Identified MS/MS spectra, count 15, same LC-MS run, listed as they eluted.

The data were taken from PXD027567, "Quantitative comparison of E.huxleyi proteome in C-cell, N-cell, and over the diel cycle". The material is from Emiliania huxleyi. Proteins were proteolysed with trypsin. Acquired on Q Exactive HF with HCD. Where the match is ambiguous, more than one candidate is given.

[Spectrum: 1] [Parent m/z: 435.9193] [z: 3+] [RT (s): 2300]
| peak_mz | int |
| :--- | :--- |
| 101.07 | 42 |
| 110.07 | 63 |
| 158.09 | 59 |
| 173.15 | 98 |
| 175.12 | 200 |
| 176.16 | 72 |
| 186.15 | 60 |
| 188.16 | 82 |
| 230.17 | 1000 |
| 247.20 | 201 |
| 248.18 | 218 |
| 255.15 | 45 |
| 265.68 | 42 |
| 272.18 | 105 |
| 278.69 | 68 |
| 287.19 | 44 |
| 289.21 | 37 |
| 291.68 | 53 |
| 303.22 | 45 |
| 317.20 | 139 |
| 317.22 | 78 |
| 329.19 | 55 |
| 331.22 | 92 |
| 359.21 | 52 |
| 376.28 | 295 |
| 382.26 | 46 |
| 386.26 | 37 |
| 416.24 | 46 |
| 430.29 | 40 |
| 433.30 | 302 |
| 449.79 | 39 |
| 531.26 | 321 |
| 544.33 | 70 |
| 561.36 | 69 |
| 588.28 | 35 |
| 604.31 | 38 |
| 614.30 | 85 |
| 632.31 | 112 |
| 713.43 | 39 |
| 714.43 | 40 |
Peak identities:
- 101.07: imm. Q
- 230.17: tag ion
- 331.22: a1+
- 359.21: b1+
- 376.28: y1+
- 416.24: b2+
- 433.30: y2+
- 531.26: b3+
- 544.33: y3-NH3+
- 561.36: y3+
- 604.31: a4+
- 614.30: b4-H2O+
- 632.31: b4+
Peptide call: [TMT6plex]-EGDTLQGK[TMT6plex]
Probability: 99%
Alternative assignments: none
Modified residues: a TMT 6/10/11-plex tag on the N-terminus and a TMT 6/10/11-plex tag on K8; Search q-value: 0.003

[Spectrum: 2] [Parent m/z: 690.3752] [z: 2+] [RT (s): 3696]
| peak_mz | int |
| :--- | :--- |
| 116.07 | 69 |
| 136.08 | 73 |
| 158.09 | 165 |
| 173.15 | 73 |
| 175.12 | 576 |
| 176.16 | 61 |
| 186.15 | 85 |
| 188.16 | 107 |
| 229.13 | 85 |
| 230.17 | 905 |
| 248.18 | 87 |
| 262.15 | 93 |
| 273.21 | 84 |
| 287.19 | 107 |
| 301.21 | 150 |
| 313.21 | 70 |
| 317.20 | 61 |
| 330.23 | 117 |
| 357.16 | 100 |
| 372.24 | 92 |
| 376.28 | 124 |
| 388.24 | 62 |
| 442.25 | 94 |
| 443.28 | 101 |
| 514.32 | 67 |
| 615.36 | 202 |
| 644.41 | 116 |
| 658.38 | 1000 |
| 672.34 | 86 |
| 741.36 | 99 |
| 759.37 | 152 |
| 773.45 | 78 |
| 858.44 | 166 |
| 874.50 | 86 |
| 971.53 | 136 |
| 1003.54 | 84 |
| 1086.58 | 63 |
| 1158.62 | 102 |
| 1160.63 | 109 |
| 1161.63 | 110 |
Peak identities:
- 158.09: y1-NH3+
- 175.12: y1+
- 229.13: y2-NH3+
- 230.17: tag ion
- 442.25: b2-CH4SO+
- 644.41: y6+
- 658.38: parent-CH4SO++
- 672.34: b4-CH4SO+
- 759.37: b5-CH4SO+
- 773.45: y7+
- 858.44: b6-CH4SO+
- 874.50: y8+
- 971.53: b7-CH4SO+
- 1003.54: y9+
Peptide call: [TMT6plex]-M[Oxidation]ETESVLVAR
Probability: 99%
Alternative assignments: none
Modified residues: a TMT 6/10/11-plex tag on the N-terminus and oxidation on M1; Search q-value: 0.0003

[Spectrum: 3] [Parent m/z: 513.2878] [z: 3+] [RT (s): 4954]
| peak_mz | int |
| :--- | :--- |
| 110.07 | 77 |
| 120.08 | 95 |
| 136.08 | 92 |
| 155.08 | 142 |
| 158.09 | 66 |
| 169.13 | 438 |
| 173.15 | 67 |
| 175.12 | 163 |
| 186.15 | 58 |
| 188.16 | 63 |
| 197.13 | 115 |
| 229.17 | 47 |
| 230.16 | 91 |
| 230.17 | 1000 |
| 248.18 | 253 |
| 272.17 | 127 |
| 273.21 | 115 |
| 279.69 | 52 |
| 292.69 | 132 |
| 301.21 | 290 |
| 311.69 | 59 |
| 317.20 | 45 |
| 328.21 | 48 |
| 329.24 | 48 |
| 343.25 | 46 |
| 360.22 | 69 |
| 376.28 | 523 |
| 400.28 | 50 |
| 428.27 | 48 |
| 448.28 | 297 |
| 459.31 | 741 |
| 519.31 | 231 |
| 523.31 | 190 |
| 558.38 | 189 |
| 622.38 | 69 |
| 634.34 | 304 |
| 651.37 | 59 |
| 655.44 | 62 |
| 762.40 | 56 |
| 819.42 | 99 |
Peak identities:
- 120.08: imm. F
- 230.17: tag ion
- 273.21: a1+
- 279.69: y3-CH4SO++
- 301.21: b1+
- 311.69: y3++
- 360.22: y4++
- 376.28: y1+
- 448.28: b2+
- 459.31: y2-CH4SO+
- 519.31: b3+
- 523.31: y2+
- 558.38: y3-CH4SO+
- 622.38: y3+
- 634.34: b4+
- 655.44: y4-CH4SO+
- 762.40: b5+
- 819.42: b6+
Peptide call: [TMT6plex]-AFADQGPVM[Oxidation]K[TMT6plex]
Probability: 99%
Alternative assignments: none
Modified residues: a TMT 6/10/11-plex tag on the N-terminus, oxidation on M9 and a TMT 6/10/11-plex tag on K10; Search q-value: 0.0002

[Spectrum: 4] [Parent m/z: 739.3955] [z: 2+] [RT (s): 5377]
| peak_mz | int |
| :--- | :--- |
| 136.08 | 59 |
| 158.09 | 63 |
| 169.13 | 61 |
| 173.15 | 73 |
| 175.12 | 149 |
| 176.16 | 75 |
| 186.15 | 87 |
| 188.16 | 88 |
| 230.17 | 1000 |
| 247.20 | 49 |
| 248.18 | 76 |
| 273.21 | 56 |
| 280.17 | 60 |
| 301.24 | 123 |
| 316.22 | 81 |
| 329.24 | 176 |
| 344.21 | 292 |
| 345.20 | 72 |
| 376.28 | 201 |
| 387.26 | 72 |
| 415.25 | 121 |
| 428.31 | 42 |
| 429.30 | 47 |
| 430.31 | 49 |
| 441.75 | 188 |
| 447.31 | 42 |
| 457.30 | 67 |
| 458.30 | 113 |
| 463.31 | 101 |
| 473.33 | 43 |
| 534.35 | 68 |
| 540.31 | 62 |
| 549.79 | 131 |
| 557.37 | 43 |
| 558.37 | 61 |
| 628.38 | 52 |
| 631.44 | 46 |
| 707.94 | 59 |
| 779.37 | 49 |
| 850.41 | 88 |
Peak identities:
- 158.09: y1-NH3+
- 175.12: y1+
- 230.17: tag ion
- 316.22: a1+
- 344.21: b1+
- 387.26: a2+
- 415.25: b2+
- 628.38: y6+
- 779.37: b5+
- 850.41: b6+
Peptide call: [TMT6plex]-NAFC[Carbamidomethyl]GAPVTVGR
Probability: 90%
Alternative assignments: none
Modified residues: a TMT 6/10/11-plex tag on the N-terminus and carbamidomethylation on C4; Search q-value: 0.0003

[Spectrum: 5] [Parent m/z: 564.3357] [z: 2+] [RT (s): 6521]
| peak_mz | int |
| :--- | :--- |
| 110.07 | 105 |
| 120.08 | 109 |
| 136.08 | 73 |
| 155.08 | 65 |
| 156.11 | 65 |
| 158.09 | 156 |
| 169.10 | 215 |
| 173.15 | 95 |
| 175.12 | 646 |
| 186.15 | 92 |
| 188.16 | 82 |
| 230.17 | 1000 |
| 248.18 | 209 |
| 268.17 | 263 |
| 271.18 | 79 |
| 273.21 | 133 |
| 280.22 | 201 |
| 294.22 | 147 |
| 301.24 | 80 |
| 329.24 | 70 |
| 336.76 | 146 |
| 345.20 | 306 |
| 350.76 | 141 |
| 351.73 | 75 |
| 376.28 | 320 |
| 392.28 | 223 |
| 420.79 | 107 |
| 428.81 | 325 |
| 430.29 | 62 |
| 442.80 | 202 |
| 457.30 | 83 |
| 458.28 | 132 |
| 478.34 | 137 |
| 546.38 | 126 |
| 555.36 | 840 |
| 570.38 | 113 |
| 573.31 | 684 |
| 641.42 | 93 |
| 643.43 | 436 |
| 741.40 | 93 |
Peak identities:
- 158.09: y1-NH3+
- 175.12: y1+
- 230.17: tag ion
- 268.17: internal-PAV
- 271.18: y2-NH3+
- 345.20: b1+
- 430.29: a2+
- 458.28: b2+
- 555.36: y5+
- 573.31: b3+
- 741.40: b5+
Peptide call: [TMT6plex]-DLDPAVLR
Probability: 98%
Alternative assignments: none
Modified residues: a TMT 6/10/11-plex tag on the N-terminus; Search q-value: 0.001

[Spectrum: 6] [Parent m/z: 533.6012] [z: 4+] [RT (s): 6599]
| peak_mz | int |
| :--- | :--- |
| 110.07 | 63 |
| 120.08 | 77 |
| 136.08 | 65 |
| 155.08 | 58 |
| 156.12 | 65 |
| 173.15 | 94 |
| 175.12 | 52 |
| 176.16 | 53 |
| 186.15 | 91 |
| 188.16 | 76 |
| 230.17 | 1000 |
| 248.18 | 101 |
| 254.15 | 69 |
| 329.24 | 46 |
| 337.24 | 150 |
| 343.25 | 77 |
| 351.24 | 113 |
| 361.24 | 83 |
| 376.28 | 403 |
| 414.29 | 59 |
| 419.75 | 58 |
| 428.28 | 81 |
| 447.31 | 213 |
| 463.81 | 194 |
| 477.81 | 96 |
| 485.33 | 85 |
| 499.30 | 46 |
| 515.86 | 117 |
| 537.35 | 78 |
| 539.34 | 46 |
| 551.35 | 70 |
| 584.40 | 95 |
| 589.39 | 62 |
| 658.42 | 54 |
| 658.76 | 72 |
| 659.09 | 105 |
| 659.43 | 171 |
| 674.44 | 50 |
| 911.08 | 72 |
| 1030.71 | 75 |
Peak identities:
- 120.08: imm. F
- 230.17: tag ion
- 254.15: internal-PGV
- 351.24: b3++
- 376.28: y1+
- 428.28: b5++
- 477.81: b6++
- 515.86: y5++
- 551.35: b7++
- 589.39: y6++
- 1030.71: y5+
Peptide call: [TMT6plex]-GGK[TMT6plex]PGVFPSLK[TMT6plex]K[TMT6plex]
Probability: 90%
Alternative assignments: none
Modified residues: a TMT 6/10/11-plex tag on the N-terminus, a TMT 6/10/11-plex tag on K3, a TMT 6/10/11-plex tag on K11 and a TMT 6/10/11-plex tag on K12; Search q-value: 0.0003

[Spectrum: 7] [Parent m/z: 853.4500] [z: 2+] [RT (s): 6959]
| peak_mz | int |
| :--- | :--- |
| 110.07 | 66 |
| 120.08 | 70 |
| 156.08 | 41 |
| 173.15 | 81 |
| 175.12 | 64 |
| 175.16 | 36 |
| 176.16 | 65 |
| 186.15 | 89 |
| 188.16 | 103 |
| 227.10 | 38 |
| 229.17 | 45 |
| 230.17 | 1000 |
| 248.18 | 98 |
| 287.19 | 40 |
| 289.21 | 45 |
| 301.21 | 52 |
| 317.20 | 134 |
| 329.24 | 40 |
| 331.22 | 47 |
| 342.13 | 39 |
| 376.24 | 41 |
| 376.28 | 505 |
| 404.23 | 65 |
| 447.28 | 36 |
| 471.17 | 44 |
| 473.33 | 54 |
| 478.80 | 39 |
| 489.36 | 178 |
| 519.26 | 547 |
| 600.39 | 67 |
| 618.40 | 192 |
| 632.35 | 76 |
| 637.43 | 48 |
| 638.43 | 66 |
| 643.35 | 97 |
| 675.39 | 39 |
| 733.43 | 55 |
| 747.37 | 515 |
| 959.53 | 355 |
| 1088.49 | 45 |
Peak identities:
- 227.10: internal-PE
- 230.17: tag ion
- 289.21: a1+
- 317.20: b1+
- 342.13: internal-DPE
- 376.24: a2+
- 376.28: y1+
- 404.23: b2+
- 471.17: internal-PEDE
- 489.36: y2+
- 519.26: b3+
- 600.39: y3-H2O+
- 618.40: y3+
- 632.35: b4+
- 733.43: y4+
- 747.37: b5+
- 959.53: y6+
- 1088.49: b8+
Peptide call: [TMT6plex]-SSDLDPEDEIK[TMT6plex]
Probability: 99%
Alternative assignments: none
Modified residues: a TMT 6/10/11-plex tag on the N-terminus and a TMT 6/10/11-plex tag on K11; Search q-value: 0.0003

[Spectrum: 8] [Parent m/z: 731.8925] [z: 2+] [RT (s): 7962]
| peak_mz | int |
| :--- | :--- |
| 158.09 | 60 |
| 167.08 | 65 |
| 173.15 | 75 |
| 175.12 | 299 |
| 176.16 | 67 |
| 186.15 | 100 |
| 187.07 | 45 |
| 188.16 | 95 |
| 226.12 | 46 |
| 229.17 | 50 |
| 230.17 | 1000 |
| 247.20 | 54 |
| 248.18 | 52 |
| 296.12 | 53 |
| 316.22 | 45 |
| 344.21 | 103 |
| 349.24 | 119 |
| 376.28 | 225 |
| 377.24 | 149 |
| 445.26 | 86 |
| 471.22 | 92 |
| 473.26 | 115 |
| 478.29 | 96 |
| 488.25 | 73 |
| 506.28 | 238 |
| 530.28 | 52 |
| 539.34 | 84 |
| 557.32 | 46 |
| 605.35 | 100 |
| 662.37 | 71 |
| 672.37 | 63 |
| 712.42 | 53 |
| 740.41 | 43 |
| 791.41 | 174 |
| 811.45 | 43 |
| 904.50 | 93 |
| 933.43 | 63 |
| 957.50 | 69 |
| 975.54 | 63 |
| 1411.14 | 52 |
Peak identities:
- 158.09: y1-NH3+
- 175.12: y1+
- 230.17: tag ion
- 349.24: a1+
- 377.24: b1+
- 471.22: y4-NH3+
- 478.29: a2+
- 488.25: y4+
- 506.28: b2+
- 605.35: b3+
- 662.37: b4+
- 672.37: y6+
- 791.41: b5+
- 904.50: b6+
- 957.50: y9+
- 975.54: b7+
Peptide call: [TMT6plex]-FEVGELAPSER
Probability: 99%
Alternative assignments: none
Modified residues: a TMT 6/10/11-plex tag on the N-terminus; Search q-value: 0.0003

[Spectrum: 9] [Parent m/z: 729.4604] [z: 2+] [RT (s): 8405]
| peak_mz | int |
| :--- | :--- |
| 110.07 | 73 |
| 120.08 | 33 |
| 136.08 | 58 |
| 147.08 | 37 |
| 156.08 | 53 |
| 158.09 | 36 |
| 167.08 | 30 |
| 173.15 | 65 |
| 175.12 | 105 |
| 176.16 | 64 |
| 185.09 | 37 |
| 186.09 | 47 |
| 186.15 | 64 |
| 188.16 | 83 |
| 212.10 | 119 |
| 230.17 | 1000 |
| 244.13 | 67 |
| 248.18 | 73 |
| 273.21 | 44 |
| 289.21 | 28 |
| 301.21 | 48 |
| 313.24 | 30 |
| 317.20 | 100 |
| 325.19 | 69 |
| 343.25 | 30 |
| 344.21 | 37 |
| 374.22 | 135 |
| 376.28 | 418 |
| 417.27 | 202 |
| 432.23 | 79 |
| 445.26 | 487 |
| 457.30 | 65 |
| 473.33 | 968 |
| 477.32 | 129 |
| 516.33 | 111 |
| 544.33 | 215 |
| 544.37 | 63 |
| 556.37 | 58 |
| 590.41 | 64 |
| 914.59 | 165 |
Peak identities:
- 230.17: tag ion
- 289.21: a1+
- 317.20: b1+
- 325.19: internal-PNL
- 374.22: b2+
- 376.28: y1+
- 417.27: a3+
- 445.26: b3+
- 477.32: y2+
- 516.33: a4+
- 544.33: b4+
- 590.41: y3+
- 914.59: y6+
Peptide call: [TMT6plex]-SGAVPNLLTK[TMT6plex]
Probability: 99%
Alternative assignments: none
Modified residues: a TMT 6/10/11-plex tag on the N-terminus and a TMT 6/10/11-plex tag on K10; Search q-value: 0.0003

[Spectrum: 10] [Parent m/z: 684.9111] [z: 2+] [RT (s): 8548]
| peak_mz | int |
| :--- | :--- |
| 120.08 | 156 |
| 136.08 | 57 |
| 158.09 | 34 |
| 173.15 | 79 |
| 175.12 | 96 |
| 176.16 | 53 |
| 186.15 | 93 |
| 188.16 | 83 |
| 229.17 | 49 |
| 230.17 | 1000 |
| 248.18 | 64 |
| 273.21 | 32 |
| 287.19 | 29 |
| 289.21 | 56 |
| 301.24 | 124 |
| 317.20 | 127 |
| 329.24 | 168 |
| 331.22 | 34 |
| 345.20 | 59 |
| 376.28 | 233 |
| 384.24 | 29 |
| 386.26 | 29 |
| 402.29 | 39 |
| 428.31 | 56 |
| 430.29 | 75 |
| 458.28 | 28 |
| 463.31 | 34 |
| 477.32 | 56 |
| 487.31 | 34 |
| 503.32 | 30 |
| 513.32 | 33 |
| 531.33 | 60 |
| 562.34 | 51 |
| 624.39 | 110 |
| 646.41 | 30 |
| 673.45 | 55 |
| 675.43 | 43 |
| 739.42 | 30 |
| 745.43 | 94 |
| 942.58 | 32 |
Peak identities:
- 120.08: imm. F
- 230.17: tag ion
- 289.21: a1+
- 317.20: b1+
- 376.28: y1+
- 402.29: a2+
- 430.29: b2+
- 477.32: y2+
- 513.32: b3-H2O+
- 531.33: b3+
- 624.39: y3+
- 739.42: y4+
- 745.43: b5+
Peptide call: [TMT6plex]-SLTVDFTK[TMT6plex]
Probability: 99%
Alternative assignments: none
Modified residues: a TMT 6/10/11-plex tag on the N-terminus and a TMT 6/10/11-plex tag on K8; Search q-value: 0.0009

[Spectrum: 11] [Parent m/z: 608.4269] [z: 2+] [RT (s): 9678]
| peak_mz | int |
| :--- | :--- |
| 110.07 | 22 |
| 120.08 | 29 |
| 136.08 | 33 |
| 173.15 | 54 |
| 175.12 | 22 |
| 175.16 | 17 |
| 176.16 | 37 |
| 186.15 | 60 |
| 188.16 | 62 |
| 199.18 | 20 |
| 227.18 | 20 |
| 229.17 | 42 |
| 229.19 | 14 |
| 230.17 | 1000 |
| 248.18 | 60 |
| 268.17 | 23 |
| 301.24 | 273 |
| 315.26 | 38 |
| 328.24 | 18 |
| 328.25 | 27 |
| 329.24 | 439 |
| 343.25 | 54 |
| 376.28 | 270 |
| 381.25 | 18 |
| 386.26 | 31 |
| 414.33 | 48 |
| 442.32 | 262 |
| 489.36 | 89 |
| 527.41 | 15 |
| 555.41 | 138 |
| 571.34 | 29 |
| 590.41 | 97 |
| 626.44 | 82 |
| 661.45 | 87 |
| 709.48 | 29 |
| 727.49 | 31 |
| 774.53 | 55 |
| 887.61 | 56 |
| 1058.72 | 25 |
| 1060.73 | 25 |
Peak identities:
- 199.18: internal-IL-CO
- 227.18: internal-IL
- 230.17: tag ion
- 301.24: a1+
- 329.24: b1+
- 376.28: y1+
- 414.33: a2+
- 442.32: b2+
- 489.36: y2+
- 527.41: a3+
- 555.41: b3+
- 590.41: y3+
- 626.44: b4+
- 661.45: y4+
- 709.48: b5-H2O+
- 727.49: b5+
- 774.53: y5+
- 887.61: y6+
Peptide call: [TMT6plex]-VILATLK[TMT6plex]
Probability: 99%
Alternative assignments: none
Modified residues: a TMT 6/10/11-plex tag on the N-terminus and a TMT 6/10/11-plex tag on K7; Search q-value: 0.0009

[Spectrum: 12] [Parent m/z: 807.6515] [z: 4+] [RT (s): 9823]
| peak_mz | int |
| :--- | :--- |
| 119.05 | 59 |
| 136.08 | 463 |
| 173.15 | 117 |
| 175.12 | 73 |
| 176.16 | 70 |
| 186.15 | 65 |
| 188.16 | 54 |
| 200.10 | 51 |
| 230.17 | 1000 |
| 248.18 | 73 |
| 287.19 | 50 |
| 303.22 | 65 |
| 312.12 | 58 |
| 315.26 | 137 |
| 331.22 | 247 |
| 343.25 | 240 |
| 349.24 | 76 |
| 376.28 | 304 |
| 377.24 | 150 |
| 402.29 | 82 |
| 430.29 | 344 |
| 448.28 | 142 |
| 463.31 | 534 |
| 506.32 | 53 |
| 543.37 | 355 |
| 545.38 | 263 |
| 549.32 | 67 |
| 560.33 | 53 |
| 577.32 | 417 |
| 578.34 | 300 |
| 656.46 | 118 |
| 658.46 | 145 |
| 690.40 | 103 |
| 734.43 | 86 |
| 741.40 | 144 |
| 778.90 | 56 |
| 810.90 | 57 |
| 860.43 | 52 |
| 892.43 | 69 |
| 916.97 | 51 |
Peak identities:
- 136.08: imm. Y
- 230.17: tag ion
- 315.26: a1+
- 343.25: b1+
- 376.28: y1+
- 463.31: y2+
- 506.32: b2+
- 560.33: y3-H2O+
- 578.34: y3+
- 734.43: b4+
- 741.40: y4+
- 810.90: b11++
- 892.43: b12++
Peptide call: [TMT6plex]-IYIDM[Oxidation]NNRPEEYLAQNNYYDSK[TMT6plex]
Probability: 90%
Alternative assignments: none
Modified residues: a TMT 6/10/11-plex tag on the N-terminus, oxidation on M5 and a TMT 6/10/11-plex tag on K22; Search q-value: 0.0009

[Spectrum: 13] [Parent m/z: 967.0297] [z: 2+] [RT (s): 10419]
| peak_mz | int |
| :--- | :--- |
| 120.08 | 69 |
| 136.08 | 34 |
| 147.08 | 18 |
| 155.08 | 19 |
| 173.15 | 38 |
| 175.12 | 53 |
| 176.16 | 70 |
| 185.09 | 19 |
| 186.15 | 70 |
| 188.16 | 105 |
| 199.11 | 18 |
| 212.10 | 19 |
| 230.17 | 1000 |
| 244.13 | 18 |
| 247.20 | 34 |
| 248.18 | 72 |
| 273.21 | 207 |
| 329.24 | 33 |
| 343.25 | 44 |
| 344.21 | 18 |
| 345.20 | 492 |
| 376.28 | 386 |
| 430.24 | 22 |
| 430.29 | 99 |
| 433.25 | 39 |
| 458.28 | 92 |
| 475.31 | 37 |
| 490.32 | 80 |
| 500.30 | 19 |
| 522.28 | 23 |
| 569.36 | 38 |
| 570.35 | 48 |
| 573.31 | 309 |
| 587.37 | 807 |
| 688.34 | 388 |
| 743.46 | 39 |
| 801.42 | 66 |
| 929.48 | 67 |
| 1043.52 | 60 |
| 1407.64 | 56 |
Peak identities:
- 120.08: imm. F
- 212.10: internal-PN
- 230.17: tag ion
- 345.20: b1+
- 376.28: y1+
- 430.29: a2+
- 458.28: b2+
- 490.32: y2+
- 569.36: y3-H2O+
- 570.35: y3-NH3+
- 573.31: b3+
- 587.37: y3+
- 688.34: b4+
- 743.46: y5+
- 801.42: b5+
- 929.48: b6+
- 1043.52: b7+
Peptide call: [TMT6plex]-DIDDLQNFGVPNK[TMT6plex]
Probability: 99%
Alternative assignments: none
Modified residues: a TMT 6/10/11-plex tag on the N-terminus and a TMT 6/10/11-plex tag on K13; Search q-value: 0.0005

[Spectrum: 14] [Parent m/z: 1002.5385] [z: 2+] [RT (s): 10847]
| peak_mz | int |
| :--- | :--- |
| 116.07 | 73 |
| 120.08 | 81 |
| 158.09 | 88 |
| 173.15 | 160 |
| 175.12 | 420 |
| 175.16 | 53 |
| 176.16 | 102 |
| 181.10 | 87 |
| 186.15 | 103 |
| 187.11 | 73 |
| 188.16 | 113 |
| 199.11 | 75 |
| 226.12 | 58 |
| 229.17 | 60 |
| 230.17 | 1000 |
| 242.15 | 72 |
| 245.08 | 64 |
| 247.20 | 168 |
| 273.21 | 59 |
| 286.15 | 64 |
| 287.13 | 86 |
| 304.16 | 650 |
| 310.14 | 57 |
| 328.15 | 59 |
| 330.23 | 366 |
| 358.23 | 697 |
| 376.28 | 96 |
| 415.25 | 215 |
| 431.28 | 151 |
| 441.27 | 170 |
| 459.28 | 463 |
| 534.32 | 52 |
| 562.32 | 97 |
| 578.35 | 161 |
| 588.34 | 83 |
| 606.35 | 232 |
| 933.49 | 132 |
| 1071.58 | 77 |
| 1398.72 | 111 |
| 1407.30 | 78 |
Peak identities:
- 120.08: imm. F
- 158.09: y1-NH3+
- 175.12: y1+
- 181.10: internal-PT-H2O
- 199.11: internal-PT
- 230.17: tag ion
- 242.15: internal-LQ
- 245.08: internal-DE
- 286.15: y2-H2O+
- 287.13: y2-NH3+
- 304.16: y2+
- 310.14: internal-PTE-H2O
- 328.15: internal-PTE
- 330.23: a1+
- 358.23: b1+
- 431.28: a2+
- 441.27: b2-H2O+
- 459.28: b2+
- 578.35: a3+
- 588.34: b3-H2O+
- 606.35: b3+
- 933.49: b6+
- 1071.58: y9+
- 1398.72: y12+
Peptide call: [TMT6plex]-QTFPTELQLLQGDER
Probability: 90%
Alternative assignments: none
Modified residues: a TMT 6/10/11-plex tag on the N-terminus; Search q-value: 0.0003

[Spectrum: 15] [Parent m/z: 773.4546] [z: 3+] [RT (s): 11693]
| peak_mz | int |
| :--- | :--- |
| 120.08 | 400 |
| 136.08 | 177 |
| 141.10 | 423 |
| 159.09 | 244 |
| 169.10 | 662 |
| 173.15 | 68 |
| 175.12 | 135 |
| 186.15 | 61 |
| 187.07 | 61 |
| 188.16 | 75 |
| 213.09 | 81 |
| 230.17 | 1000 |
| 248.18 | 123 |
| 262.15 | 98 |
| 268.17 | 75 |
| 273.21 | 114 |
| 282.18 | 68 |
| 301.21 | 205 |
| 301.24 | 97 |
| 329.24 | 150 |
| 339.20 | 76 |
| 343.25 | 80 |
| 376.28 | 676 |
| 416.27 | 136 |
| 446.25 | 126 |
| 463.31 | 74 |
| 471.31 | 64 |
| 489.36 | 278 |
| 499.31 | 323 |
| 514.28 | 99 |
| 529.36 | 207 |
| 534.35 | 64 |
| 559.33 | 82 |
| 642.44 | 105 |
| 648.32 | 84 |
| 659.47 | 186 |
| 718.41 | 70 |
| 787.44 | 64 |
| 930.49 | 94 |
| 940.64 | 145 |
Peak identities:
- 230.17: tag ion
- 268.17: internal-PAV
- 273.21: a1+
- 282.18: internal-PAL
- 301.21: b1+
- 339.20: internal-AVPA
- 376.28: y1+
- 471.31: a3+
- 489.36: y2+
- 499.31: b3+
- 642.44: y4-NH3+
- 659.47: y4+
- 940.64: y7+
Peptide call: [TMT6plex]-APTPGTGGGGEPAVPALGLLK[TMT6plex]
Probability: 90%
Alternative assignments: none
Modified residues: a TMT 6/10/11-plex tag on the N-terminus and a TMT 6/10/11-plex tag on K21; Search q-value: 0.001